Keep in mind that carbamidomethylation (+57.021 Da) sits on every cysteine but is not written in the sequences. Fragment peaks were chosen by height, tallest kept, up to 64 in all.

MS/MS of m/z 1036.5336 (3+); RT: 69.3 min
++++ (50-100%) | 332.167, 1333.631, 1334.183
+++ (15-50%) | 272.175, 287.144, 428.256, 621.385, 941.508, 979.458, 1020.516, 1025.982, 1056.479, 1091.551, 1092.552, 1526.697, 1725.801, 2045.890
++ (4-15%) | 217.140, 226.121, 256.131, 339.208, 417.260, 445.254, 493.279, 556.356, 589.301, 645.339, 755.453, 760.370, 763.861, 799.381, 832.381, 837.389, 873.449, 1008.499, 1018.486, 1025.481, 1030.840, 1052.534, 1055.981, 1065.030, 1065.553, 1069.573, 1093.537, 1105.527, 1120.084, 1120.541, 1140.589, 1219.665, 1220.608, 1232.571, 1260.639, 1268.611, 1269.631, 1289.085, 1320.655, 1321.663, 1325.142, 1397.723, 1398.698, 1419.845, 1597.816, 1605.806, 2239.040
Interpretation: APVIRPGGTLGLSEAADSDAHLFQDSTEPR
Reliability: 0.60
Observed mass: 3106.579 Da
Annotated peaks:
y2: 272.175
y5: 589.301
y7: 832.381
y8: 979.458
b21 2+: 1008.499
precursor-NH3 3+: 1030.840
y9: 1092.552

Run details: The analysed material came from Homo sapiens. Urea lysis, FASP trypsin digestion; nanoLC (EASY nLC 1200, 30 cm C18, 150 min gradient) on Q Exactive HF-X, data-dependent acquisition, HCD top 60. Recorded for this sample: strain: HK-2; material: cells; treatment: sodium oxalate. The protease here was trypsin. The method of fragmentation was HCD.